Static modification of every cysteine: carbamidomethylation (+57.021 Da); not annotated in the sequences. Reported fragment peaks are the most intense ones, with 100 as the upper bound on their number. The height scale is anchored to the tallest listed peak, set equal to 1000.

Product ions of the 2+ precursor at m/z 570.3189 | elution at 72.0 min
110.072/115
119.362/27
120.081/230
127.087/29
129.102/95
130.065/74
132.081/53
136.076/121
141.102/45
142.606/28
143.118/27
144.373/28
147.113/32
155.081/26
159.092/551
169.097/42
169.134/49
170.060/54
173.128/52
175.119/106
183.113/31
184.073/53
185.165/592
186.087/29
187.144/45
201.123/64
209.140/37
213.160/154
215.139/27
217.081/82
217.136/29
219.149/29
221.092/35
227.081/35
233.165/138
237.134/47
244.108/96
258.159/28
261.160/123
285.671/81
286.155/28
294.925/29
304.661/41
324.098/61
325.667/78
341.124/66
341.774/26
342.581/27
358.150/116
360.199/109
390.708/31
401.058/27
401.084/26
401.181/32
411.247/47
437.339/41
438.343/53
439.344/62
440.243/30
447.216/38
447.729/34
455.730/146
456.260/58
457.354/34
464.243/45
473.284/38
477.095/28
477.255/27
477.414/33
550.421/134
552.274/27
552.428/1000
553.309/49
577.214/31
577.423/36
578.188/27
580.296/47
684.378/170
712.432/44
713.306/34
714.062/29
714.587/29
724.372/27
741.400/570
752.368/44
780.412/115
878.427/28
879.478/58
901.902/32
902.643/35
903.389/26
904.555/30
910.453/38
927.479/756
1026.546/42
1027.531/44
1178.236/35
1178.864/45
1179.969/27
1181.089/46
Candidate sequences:
#1 LVWGNPIANR [firm, 99%]
Modified residues: none
Calculated monoisotopic mass: 1138.6247 Da
Precursor mass error: -1.3 ppm
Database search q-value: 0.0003
Marked peaks: 159.09: imm. W, 175.12: y1, 185.17: a2, 186.09: int(AN), 213.16: b2, 244.11: int(WG), 258.16: int(VW-CO), 285.67: y5++, 286.16: int(VW), 358.15: int(WGN), 360.20: y3, 455.73: y8-NH3++, 456.26: b4, 464.24: y8++, 473.28: y4, 553.31: y5-NH3, 684.38: y6, 724.37: y7-NH3, 741.40: y7, 910.45: y8-NH3, 927.48: y8, 1026.55: y9

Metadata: Sample species: Phaffia rhodozyma. Sample conditions: strain: CBS 6938; material: cells; time: 12 h culture; extract: K-ε-GG ubiquitin remnant peptide enrichment. Proteolytic enzyme: trypsin. Setup: Q Exactive HF-X, HCD.